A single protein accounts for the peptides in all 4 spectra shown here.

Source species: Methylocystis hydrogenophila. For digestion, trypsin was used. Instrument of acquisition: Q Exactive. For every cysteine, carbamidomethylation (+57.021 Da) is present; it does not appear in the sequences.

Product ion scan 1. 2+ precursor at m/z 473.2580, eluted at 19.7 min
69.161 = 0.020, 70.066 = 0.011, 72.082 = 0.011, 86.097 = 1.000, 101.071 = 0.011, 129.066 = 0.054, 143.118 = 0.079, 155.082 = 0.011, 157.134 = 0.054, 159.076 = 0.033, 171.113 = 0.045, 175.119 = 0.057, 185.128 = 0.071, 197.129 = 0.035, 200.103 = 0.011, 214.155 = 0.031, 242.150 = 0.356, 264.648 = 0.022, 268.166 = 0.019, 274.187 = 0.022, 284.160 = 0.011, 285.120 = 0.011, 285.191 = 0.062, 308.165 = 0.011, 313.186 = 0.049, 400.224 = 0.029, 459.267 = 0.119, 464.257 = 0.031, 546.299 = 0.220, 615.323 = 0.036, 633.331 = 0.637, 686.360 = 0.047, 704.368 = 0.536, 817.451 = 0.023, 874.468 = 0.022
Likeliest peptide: AGLASSGQVR (confidence 99%)
Fragment assignments:
y1 175.119
y2 274.187
y4 459.267
y5 546.299
y6 633.331
y7 704.368
y8 817.451
y9 874.468
b2 129.066
b3 242.150
b4 313.186
y5-H2O^2 264.648
y6-H2O 615.323
y6-H2O^2 308.165
y7-H2O 686.360
a2 101.071
a3 214.155
a4 285.191
p-H2O^2 464.257
int(GL-CO) 143.118
int(LA-CO) 157.134
int(AS) 159.076
int(GL) 171.113
int(LA) 185.128
imm(V) 72.082
imm(L/I) 86.097

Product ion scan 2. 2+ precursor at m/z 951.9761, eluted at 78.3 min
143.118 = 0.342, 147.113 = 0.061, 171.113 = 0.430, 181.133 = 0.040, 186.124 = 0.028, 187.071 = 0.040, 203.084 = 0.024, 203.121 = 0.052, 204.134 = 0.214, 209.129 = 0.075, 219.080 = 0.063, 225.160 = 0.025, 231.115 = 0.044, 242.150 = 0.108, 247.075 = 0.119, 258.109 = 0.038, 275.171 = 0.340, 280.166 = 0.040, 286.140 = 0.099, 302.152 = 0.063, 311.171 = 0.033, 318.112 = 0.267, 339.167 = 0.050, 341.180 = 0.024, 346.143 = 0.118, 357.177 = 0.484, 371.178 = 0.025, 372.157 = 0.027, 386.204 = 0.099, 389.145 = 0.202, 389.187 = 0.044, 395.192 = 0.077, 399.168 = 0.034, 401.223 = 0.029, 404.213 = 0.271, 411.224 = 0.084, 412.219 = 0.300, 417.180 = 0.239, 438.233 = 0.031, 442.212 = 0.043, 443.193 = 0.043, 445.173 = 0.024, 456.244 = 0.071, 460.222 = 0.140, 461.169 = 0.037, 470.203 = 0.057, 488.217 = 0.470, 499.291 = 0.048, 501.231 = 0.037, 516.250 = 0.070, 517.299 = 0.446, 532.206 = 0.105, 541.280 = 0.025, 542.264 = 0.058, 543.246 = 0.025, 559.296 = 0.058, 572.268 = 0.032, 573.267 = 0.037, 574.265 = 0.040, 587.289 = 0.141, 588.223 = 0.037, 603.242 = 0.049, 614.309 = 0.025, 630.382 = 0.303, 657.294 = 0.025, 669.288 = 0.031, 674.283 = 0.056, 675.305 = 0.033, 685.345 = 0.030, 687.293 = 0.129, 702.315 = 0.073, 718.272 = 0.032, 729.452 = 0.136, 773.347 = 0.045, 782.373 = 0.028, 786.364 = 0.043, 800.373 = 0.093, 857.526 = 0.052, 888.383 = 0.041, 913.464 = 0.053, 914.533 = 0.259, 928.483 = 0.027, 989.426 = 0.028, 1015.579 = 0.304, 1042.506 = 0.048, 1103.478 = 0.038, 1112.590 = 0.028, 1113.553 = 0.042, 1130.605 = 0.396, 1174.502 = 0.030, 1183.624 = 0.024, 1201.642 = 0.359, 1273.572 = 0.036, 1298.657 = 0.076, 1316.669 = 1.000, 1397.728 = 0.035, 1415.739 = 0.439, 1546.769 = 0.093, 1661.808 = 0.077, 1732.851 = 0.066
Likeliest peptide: AVADMVDADTGQVILEAGK (confidence 99%)
Fragment assignments:
y1 147.113
y2 204.134
y3 275.171
y4 404.213
y5 517.299
y6 630.382
y7 729.452
y9 914.533
y10 1015.579
y11 1130.605
y12 1201.642
y13 1316.669
y14 1415.739
y15 1546.769
y16 1661.808
y17 1732.851
b2 171.113
b3 242.150
b4 357.177
b5 488.217
b6 587.289
b7 702.315
b8 773.347
b9 888.383
b10 989.426
b12 1174.502
b13 1273.572
y2-H2O 186.124
y4-H2O 386.204
y5-H2O 499.291
y11-H2O 1112.590
y12-H2O 1183.624
y13-H2O 1298.657
y14-H2O 1397.728
b4-H2O 339.167
b5-H2O 470.203
a2 143.118
a5 460.222
int(AD) 187.071
int(MV-CO) 203.121
int(DM-CO) 219.080
int(MV) 231.115
int(DM) 247.075
int(EAG) 258.109
int(VAD) 286.140
int(ADM) 318.112
int(DMV) 346.143
int(VADM) 417.180
int(DMVD) 461.169

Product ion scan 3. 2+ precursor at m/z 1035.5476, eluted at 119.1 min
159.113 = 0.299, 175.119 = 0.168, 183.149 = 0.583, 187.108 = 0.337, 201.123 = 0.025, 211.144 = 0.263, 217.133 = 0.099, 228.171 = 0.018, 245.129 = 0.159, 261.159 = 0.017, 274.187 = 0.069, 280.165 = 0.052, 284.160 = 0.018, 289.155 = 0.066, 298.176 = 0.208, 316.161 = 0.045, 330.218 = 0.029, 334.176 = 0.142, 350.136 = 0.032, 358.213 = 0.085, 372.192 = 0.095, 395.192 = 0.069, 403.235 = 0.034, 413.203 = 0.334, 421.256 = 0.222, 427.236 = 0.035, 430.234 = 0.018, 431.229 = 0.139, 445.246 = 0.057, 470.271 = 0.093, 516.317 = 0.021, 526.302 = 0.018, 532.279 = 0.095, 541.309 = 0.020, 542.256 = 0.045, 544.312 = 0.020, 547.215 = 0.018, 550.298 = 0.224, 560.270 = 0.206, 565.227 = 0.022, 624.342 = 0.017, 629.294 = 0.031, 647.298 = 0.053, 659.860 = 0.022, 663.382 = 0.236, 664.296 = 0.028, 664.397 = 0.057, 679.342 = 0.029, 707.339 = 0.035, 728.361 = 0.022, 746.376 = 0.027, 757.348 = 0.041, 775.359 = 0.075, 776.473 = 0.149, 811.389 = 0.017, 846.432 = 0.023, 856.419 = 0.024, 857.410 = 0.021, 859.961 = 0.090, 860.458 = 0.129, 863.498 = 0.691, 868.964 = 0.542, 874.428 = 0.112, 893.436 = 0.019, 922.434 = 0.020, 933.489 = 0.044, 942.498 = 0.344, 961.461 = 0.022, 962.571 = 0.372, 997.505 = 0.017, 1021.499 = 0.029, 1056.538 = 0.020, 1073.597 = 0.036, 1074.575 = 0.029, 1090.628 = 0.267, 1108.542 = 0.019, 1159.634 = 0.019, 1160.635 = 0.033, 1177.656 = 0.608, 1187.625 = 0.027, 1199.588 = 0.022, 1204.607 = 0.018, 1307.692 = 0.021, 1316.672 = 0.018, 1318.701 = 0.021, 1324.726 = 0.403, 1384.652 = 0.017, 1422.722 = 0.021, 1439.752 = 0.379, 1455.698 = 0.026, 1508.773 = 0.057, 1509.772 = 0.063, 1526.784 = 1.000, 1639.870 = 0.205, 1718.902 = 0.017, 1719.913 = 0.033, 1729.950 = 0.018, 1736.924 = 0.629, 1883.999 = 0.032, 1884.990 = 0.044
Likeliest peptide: SVFPISDFSQVSLLEFVR (confidence 99%)
Fragment assignments:
y1 175.119
y2 274.187
y3 421.256
y4 550.298
y5 663.382
y6 776.473
y7 863.498
y8 962.571
y9 1090.628
y10 1177.656
y11 1324.726
y12 1439.752
y13 1526.784
y14 1639.870
y15 1736.924
y15^2 868.964
y16 1883.999
y16^2 942.498
b2 187.108
b3 334.176
b4 431.229
b5 544.312
b7 746.376
b8 893.436
y9-NH3 1073.597
y10-NH3 1160.635
y11-NH3 1307.692
y12-NH3 1422.722
y13-H2O 1508.773
y15-H2O 1718.902
y15-H2O^2 859.961
y15-NH3^2 860.458
y16-H2O^2 933.489
b5-H2O 526.302
b7-H2O 728.361
a2 159.113
a4 403.235
a5 516.317
int(PI-CO) 183.149
int(IS) 201.123
int(PI) 211.144
int(FP-CO) 217.133
int(FP) 245.129
int(PIS-H2O) 280.165
int(PIS) 298.176
int(SDF) 350.136
int(FPI) 358.213
int(PISD) 413.203
int(FPIS) 445.246
int(PISDF) 560.270
y13-H2O iso1 1509.772
y15-H2O iso1 1719.913
y16 iso1 1884.990

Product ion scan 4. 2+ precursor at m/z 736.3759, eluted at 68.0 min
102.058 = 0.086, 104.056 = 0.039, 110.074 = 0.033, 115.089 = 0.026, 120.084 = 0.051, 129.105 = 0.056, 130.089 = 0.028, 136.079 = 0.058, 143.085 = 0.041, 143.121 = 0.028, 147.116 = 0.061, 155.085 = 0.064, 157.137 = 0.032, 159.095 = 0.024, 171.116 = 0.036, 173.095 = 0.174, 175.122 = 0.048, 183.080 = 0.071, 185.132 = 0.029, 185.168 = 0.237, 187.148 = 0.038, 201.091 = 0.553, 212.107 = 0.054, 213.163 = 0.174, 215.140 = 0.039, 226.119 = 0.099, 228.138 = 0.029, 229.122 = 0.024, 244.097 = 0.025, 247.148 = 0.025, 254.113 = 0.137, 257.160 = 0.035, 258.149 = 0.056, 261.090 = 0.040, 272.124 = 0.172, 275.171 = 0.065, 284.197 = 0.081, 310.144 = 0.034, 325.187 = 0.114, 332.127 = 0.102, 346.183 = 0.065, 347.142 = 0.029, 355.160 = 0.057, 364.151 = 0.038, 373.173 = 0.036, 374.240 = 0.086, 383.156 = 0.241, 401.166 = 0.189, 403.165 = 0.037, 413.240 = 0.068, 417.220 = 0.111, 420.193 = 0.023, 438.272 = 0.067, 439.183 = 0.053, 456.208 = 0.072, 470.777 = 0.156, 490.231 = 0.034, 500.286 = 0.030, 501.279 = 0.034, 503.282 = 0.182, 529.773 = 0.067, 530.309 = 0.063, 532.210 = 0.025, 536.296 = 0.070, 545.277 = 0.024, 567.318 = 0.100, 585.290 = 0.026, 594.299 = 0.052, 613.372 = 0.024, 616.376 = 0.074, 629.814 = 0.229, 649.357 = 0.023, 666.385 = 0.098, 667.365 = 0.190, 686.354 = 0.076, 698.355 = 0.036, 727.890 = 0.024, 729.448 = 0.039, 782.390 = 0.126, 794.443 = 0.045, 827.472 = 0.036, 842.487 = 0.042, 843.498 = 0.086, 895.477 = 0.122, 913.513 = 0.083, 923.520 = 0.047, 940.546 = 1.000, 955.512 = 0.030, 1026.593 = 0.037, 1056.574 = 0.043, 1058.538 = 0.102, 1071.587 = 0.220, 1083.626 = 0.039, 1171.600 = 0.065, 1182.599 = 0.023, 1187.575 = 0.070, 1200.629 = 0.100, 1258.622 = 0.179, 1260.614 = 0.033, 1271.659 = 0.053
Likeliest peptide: EAAEMPNLIEVQK (confidence 99%)
Fragment assignments:
y2 275.171
y3 374.240
y4 503.282
y6 729.448
y7 843.498
y8 940.546
y8^2 470.777
y9 1071.587
y9^2 536.296
y10 1200.629
y11 1271.659
b3 272.124
b4 401.166
b5 532.210
y2-H2O 257.160
y8-NH3 923.520
b3-H2O 254.113
b4-H2O 383.156
a4 373.173
int(EM) 261.090
int(PNL) 325.187
int(AEM) 332.127
int(AAEM) 403.165
int(PNLI) 438.272
int(PNLIE) 567.318
int(PNLIEV) 666.385
Further peaks fit a co-eluting peptide: VIAEYLDHLAGGGR/2 at m/z 735.89, with b3 284.197, y4 346.183, b4 413.240, y5 417.220, y7 667.365, y8 782.390, y9 895.477, y10 1058.538, y11 1187.575, y12 1258.622

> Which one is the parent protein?
DNA-directed RNA polymerase subunit beta (rpoB, A0ABX6EIZ4, Methylocystis rosea).

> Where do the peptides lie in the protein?
EAAEMPNLIEVQK (24-36), SVFPISDFSQVSLLEFVR (63-80), AVADMVDADTGQVILEAGK (261-279), AGLASSGQVR (1223-1232).

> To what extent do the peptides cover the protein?
The protein has 1378 residues and they cover 60 of them (4%).